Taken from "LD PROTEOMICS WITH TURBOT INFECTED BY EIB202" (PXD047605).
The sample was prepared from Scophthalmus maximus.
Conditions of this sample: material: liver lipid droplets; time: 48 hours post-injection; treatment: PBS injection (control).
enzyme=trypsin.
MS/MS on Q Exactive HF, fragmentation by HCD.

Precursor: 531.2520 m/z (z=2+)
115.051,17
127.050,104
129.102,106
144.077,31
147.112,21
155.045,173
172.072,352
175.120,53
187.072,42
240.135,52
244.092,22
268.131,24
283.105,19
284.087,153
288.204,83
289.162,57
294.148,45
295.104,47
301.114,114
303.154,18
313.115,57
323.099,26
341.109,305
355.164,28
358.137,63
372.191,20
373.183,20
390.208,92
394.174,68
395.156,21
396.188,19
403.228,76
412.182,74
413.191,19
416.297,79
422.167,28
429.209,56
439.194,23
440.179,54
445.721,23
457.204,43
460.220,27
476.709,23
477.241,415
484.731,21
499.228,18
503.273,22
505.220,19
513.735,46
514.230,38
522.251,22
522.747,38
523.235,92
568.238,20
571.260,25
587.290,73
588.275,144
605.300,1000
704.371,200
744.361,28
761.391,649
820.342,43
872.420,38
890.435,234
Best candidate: GNEGVQSTNR [99%]
Modified residues: none
Molecular formula: C40H68N16O18
Mass error: -0.3 ppm
Intensity explained: 78%
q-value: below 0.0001
Fragment matches:
144.077 → a2
155.045 → b2-NH3
172.072 → b2
175.120 → y1
187.072 → EG internal
244.092 → NE internal
283.105 → b3-H2O
284.087 → b3-NH3
289.162 → y2
294.148 → y5-H2O 2+
301.114 → b3
303.154 → y5 2+
341.109 → b4-NH3
358.137 → b4
372.191 → y7-H2O 2+
373.183 → y3-NH3
390.208 → y3
429.209 → a5
439.194 → b5-H2O
440.179 → b5-NH3
445.721 → y8 2+
457.204 → b5
460.220 → y4-NH3
477.241 → y4
522.251 → prec-H2O 2+
568.238 → b6-NH3
587.290 → y5-H2O
588.275 → y5-NH3
605.300 → y5
704.371 → y6
744.361 → y7-NH3
761.391 → y7
872.420 → y8-H2O
890.435 → y8